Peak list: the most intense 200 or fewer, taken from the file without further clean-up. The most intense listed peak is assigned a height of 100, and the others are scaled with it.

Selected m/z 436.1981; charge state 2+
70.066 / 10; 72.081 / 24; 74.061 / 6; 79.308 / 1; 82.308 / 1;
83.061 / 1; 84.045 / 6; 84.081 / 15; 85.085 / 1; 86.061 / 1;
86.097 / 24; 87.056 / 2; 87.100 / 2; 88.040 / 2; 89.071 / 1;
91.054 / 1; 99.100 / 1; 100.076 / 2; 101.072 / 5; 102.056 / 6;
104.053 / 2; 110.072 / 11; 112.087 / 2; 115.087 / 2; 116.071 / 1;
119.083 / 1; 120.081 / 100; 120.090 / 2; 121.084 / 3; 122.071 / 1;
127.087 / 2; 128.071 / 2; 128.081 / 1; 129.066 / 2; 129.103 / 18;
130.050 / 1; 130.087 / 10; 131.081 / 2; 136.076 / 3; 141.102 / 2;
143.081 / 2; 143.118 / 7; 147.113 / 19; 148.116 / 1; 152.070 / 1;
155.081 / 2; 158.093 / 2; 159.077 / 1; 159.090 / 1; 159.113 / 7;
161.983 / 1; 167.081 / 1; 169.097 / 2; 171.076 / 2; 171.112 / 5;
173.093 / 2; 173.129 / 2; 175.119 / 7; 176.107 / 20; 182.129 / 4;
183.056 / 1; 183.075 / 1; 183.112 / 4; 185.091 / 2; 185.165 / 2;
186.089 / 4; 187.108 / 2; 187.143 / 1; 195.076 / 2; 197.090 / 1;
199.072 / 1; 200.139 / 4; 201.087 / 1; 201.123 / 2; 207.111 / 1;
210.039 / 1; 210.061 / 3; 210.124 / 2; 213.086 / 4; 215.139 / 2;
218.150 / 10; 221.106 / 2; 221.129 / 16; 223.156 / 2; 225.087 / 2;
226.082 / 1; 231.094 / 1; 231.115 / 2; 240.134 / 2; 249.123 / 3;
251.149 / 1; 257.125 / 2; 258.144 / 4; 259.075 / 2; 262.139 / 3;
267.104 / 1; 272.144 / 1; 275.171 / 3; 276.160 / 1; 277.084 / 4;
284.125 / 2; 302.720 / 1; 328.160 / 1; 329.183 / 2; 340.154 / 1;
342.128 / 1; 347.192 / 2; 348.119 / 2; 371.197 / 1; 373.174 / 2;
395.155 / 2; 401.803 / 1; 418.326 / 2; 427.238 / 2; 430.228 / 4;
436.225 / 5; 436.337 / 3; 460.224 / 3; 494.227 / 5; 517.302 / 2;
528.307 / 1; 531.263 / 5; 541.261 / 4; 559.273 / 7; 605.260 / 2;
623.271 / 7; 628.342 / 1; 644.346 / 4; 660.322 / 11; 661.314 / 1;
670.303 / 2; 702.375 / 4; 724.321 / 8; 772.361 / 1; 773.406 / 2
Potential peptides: {"FTEM[Oxidation]EAK": 0.99}
PTMs: oxidation on M4
Formula: C37H58N8O14S
Calculated monoisotopic mass: 870.3793 Da
Error: +2.7 ppm
Share of listed intensity explained: 47%
Bonds covered: 6 of 6
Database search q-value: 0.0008
Observed mass: 870.382 Da
Interpreted peaks:
  74.06 Imm-T
  84.05 Imm-E-H2O
  84.08 Imm-K-NH3
  85.09 Imm-K-NH3 M+1
  102.06 Imm-E
  104.05 Imm-M
  120.08 Imm-F
  121.08 Imm-F M+1
  129.10 y1-H2O
  130.09 y1-NH3
  147.11 y1
  148.12 y1 M+1
  200.14 y2-H2O
  201.12 y2-NH3
  218.15 y2
  221.13 a2
  231.12 b2-H2O
  249.12 b2
  329.18 y3-H2O
  347.19 y3
  430.23 y4-CH4SO
  494.23 y4
  559.27 y5-CH4SO
  605.26 y5-H2O
  623.27 y5
  660.32 y6-CH4SO
  724.32 y6

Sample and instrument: The study covers Caenorhabditis elegans and Homo sapiens. Protein digestion was performed with trypsin. The fragmentation method was HCD, and the measurements were made on Q Exactive HF.